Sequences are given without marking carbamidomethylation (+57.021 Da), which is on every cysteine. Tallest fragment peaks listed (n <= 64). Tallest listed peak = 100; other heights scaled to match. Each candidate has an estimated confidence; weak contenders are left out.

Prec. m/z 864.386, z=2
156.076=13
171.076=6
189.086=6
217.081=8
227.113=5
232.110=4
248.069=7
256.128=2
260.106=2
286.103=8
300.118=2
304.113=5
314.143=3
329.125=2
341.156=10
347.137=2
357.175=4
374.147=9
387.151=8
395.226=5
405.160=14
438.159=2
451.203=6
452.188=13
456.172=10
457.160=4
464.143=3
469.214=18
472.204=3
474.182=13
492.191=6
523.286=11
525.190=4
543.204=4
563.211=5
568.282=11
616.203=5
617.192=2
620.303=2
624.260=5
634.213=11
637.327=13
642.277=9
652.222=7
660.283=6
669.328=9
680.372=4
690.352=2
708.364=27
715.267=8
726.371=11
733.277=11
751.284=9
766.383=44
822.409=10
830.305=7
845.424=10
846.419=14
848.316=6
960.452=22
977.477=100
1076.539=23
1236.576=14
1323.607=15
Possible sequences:
* STDTSCVNPPTVQNAH: 0.99
Theoretical neutral mass: 1726.7581 Da; Bonds covered: 13 of 15; Protein: Complement factor H-related protein 1 (CFHR1, Q03591); Protein positions: 142-157; Taxon: Homo sapiens; Neutral mass: 1726.757 Da; Residues the ladder does not order: S1-T2, N8-P9
Marked peaks: 977.477 y9, 766.383 y7, 1076.539 y10, 960.452 y9-NH3, 469.214 y4, 1323.607 y12, 1236.576 y11, 405.160 b4, 474.182 b5-H2O, 637.327 int PPTVQN, 156.076 y1, 452.188 y4-NH3, 568.282 y5, 634.213 b6-H2O, 733.277 b7-H2O, 523.286 int PPTVQ, 845.424 y8-H2O, 341.156 y3, 669.328 y6, 751.284 b7, 374.147 int CVN, 217.081 int TD, 286.103 b3-H2O, 387.151 b4-H2O, 652.222 b6, 248.069 int SC, 171.076 b2-H2O, 492.191 b5, 189.086 b2, 451.203 y4-H2O, 304.113 b3, 395.226 int PPTV, 227.113 y2, 232.110 int CV-CO, 464.143 int DTSC, 314.143 int QNA, 347.137 int SCV, 260.106 int CV, 329.125 int SCV-H2O

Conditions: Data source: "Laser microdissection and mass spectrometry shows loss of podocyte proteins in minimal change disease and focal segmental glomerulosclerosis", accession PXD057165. Sample: Homo sapiens. Conditions of this sample: material: kidney glomeruli (laser-microdissected, FFPE biopsy); clinical group: membranous nephropathy. Peptides were generated by digestion with trypsin. Spectra were acquired on Q Exactive.